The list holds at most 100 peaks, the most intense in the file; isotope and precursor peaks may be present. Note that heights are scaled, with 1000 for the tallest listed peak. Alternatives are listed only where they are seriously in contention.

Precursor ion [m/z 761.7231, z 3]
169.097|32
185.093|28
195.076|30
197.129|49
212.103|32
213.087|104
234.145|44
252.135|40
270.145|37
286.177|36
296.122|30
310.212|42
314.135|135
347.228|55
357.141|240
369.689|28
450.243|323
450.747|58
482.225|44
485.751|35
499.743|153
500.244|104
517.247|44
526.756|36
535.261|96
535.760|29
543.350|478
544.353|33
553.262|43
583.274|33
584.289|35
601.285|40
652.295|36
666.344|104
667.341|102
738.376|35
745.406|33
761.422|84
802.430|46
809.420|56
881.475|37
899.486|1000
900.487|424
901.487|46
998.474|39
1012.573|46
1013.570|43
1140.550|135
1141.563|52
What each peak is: 169.097 is internal PA; 185.093 is internal SP; 197.129 is internal PV; 212.103 is internal PN; 213.087 is b(2)-H2O+; 234.145 is y(2)+; 252.135 is internal TPA-H2O; 270.145 is internal TPA; 310.212 is internal PVL; 314.135 is b(3)-H2O+; 347.228 is y(3)+; 357.141 is internal PGSD; 450.243 is y(9)++; 450.747 is y(9)++ iso1; 482.225 is b(5)-H2O+; 543.350 is y(5)+; 544.353 is y(5)+ iso1; 553.262 is internal PGSDPV; 583.274 is b(6)-H2O+; 584.289 is internal PNVAAM; 601.285 is b(6)+; 745.406 is y(7)+; 802.430 is y(8)+; 881.475 is y(9)-H2O+; 899.486 is y(9)+; 900.487 is y(9)+ iso1; 901.487 is y(9)+ iso2; 998.474 is b(10)+; 1012.573 is y(10)+; 1013.570 is y(10)+ iso1; 1140.550 is b(12)+; 1141.563 is b(12)+ iso1
Candidate: ETTPATSPNVAAMLPGSDPVLSK
How sure: probable, 90%
Modified residues: none
Elemental formula: C98H163N25O35S
Calculated monoisotopic mass: 2282.1464 Da
Bonds covered: 10 of 22
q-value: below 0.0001
Protein match: M28-family zinc peptidase (CCNA_02662, A0A0H3CB63)
Taxon: Caulobacter vibrioides
Observed mass: 2282.147 Da

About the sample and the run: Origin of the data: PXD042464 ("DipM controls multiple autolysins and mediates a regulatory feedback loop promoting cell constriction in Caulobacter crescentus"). This one is from Caulobacter vibrioides. Sample conditions: strain: NA1000 derivative; material: cells; extract: anti-FLAG co-immunoprecipitation after formaldehyde crosslinking. The digest was prepared with trypsin. Data were collected with HCD fragmentation on Q Exactive Plus.